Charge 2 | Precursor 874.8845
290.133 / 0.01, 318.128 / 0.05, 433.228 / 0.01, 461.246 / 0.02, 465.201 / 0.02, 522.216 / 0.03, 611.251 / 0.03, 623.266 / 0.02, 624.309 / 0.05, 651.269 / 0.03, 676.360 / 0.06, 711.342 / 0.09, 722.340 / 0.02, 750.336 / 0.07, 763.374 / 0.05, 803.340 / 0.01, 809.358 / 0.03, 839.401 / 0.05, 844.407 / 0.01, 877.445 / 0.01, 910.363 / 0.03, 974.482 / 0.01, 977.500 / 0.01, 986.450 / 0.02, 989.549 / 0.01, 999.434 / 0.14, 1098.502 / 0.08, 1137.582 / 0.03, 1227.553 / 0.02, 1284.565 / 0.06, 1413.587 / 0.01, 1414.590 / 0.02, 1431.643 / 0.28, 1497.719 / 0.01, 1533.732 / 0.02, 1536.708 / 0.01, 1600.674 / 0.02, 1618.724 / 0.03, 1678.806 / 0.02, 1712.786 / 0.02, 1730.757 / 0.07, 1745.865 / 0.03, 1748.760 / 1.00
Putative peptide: MWFGEVC[+57.0215]QSYTQGR
Confidence: near certain, 99%
Alternative assignments: none in contention
PTMs: carbamidomethylation on C7
Chemical formula: C76H109N21O23S2
Calculated monoisotopic mass: 1747.7447 Da
Bond coverage: 10 of 13
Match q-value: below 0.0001
Observed mass: 1747.754 Da
Ion assignments:
* 1748.760 = p
* 1431.643 = y12
* 999.434 = y8
* 711.342 = y6
* 1098.502 = y9
* 750.336 = b6
* 1284.565 = y11
* 624.309 = y5
* 318.128 = b2
* 839.401 = y7
* 651.269 = b5
* 809.358 = y13++
* 910.363 = b7
* 522.216 = b4
* 1600.674 = y13-NH3
* 465.201 = b3
* 722.340 = a6
* 461.246 = y4
* 1414.590 = y12-NH3
* 623.266 = a5
* 1227.553 = y10
* 290.133 = a2

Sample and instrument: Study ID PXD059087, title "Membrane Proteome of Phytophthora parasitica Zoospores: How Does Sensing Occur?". In terms of species, the sample is from Phytophthora nicotianae. Experimental condition: material: zoospore flagella membrane fraction; time: zoospore stage; medium: V8 liquid medium, then 2% water agar for 7 days, zoospores released in water; extract: membrane-enriched (Mem-PER), SDS-PAGE gel band in-gel tryptic digest. Proteins were digested with trypsin. Recorded on timsTOF Pro.